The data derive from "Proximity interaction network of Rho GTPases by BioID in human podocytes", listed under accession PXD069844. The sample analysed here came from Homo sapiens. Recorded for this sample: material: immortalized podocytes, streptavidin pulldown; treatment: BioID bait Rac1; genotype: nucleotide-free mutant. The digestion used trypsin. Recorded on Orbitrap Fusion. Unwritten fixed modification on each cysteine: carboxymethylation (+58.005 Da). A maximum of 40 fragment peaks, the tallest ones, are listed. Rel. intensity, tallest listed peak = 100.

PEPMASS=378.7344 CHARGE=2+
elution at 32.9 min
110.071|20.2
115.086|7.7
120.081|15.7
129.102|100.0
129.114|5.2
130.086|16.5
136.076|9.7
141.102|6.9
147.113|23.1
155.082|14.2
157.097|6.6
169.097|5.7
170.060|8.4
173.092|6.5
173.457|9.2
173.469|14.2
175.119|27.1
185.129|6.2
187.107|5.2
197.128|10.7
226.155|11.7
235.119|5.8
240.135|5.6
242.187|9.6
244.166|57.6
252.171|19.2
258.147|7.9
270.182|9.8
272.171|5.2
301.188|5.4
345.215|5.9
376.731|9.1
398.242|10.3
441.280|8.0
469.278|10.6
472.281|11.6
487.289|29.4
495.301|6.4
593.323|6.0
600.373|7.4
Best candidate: (fo)-KLAATPK (strong)
PTMs: formylation on the N-terminus
Theoretical neutral mass: 755.4541 Da
Precursor error: +0.1 ppm
Cleavages seen: 5 of 6
From protein: Histone H1.0 (H1-0, P07305)
Position in protein: 149-155
Protein's organism: Homo sapiens
Ion assignments: {"a1": 129.102, "y2": 244.166, "y5": 487.289, "y1": 147.113, "b2-H2O": 252.171, "y1-NH3": 130.086, "int AT-H2O": 155.082, "y2-H2O": 226.155, "y5-H2O": 469.278, "y4-H2O": 398.242, "b2": 270.182, "a2": 242.187, "y6": 600.373, "b1": 157.097, "int AT": 173.092, "int LA": 185.129, "y3": 345.215}